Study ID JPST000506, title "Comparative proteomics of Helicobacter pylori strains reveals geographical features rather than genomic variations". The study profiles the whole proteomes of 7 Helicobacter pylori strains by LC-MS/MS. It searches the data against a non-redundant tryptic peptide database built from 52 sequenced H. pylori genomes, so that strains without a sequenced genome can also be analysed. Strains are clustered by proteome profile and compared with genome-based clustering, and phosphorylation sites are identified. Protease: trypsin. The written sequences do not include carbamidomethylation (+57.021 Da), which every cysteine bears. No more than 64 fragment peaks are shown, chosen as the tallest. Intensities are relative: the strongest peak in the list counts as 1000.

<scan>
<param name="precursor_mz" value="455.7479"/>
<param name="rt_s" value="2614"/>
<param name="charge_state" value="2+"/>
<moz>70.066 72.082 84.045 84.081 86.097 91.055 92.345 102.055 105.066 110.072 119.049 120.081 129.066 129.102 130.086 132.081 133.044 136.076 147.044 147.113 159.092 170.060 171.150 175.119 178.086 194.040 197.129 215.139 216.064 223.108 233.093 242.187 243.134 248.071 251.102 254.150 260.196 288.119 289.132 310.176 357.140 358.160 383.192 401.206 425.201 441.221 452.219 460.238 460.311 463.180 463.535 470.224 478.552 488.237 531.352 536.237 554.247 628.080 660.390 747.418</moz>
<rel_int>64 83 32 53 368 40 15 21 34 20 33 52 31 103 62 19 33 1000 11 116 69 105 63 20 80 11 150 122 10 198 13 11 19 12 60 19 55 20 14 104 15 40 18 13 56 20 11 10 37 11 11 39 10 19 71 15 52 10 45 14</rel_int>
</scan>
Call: YSEASLIK - 99%
Modifications: none | Formula: C41H67N9O14 | Calculated mass: 909.4807 Da | Precursor mass error: +0.5 ppm | Matched intensity: 59% | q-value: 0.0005 | Protein: DNA topoisomerase 1 (topA, P55991) | Location: 454-461 | Species: Helicobacter pylori | Neutral mass: 909.481 Da
Identified fragments:
immonium E-H2O 84.045
immonium K-NH3 84.081
immonium L/I 86.097
immonium E 102.055
y1-H2O 129.102
y1-NH3 130.086
immonium Y 136.076
y1 147.113
a2 223.108
b2-H2O 233.093
y2-H2O 242.187
b2 251.102
y2 260.196
SEA internal 288.119
y4 460.311
y5 531.352
y6 660.390
y7 747.418